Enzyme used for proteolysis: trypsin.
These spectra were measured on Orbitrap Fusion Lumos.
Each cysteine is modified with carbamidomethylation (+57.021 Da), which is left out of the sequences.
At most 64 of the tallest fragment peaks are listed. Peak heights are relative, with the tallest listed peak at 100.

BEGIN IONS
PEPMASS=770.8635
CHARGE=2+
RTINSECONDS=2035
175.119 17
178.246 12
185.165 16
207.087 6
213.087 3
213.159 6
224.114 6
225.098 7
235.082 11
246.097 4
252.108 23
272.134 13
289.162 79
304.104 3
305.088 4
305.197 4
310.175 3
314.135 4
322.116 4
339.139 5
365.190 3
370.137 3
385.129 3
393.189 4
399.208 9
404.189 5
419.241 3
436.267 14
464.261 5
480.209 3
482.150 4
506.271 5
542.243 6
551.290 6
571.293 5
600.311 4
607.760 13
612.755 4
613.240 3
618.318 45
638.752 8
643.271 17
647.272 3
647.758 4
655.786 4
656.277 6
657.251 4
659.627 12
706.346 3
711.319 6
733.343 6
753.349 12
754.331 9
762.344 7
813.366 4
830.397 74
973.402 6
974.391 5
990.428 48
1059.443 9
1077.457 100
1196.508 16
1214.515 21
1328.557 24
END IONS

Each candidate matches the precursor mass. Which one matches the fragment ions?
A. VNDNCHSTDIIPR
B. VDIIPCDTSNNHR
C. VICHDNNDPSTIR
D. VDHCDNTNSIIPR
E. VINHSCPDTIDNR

E, that is, VINHSCPDTIDNR. b and y ions matched to peaks: 1 for A, 2 for B, 3 for C, 1 for D and 15 for E.

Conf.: 0.99
Ions assigned: y1 at 175.119; y2 at 289.162; y3 at 404.189; y5 at 618.318; y6 at 733.343; y7 at 830.397; y8 at 990.428; y9 at 1077.457; y10 at 1214.515; y10^2 at 607.760; y11 at 1328.557; b2 at 213.159; b4 at 464.261; b5 at 551.290; b6 at 711.319; y2-17 at 272.134; y5-18 at 600.311; y7-17 at 813.366; y8-17 at 973.402; y9-18 at 1059.443; y10-18 at 1196.508; y11-18^2 at 655.786; y11-17^2 at 656.277; b3-17 at 310.175; a2 at 185.165; a4 at 436.267; precursor-17^2 at 762.344; internal HS-18 at 207.087; internal PD at 213.087; internal NH-28 at 224.114; internal HS at 225.098; internal NH at 252.108; internal PDT at 314.135; internal NHS at 339.139; internal INH at 365.190; internal HSC at 385.129; internal PDTID at 542.243